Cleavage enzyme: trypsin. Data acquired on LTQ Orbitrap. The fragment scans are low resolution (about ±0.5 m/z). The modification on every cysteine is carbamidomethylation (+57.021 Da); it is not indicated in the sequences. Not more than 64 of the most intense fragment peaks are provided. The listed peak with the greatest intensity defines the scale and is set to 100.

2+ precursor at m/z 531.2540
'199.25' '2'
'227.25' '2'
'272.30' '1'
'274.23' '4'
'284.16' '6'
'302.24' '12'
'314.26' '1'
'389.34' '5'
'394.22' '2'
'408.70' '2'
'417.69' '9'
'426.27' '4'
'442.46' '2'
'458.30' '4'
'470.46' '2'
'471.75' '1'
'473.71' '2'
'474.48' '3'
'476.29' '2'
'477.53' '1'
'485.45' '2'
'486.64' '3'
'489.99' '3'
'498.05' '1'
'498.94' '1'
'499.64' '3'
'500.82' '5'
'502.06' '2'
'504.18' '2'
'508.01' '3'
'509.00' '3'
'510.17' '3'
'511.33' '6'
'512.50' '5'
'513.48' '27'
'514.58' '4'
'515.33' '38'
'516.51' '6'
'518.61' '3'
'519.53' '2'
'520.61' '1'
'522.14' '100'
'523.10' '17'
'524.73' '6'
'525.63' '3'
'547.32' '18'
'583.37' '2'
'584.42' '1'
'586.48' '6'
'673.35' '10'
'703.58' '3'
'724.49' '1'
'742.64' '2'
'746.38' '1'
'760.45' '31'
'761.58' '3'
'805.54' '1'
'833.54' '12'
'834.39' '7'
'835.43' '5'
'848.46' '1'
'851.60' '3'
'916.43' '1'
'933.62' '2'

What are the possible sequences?
DWSSAPGSVR (0.99)

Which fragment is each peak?
522.14 [prec-H2O 2+], 515.33 [y5], 760.45 [y8], 547.32 [b5], 302.24 [b2], 673.35 [y7], 516.51 [y5 13C], 284.16 [b2-H2O], 586.48 [y6], 389.34 [b3], 458.30 [b4-H2O], 761.58 [y8 13C]

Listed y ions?
y5, y6, y7 and y8.

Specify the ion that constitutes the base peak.
The signal at m/z 522.14 is annotated prec-H2O 2+: the whole peptide after loss of water.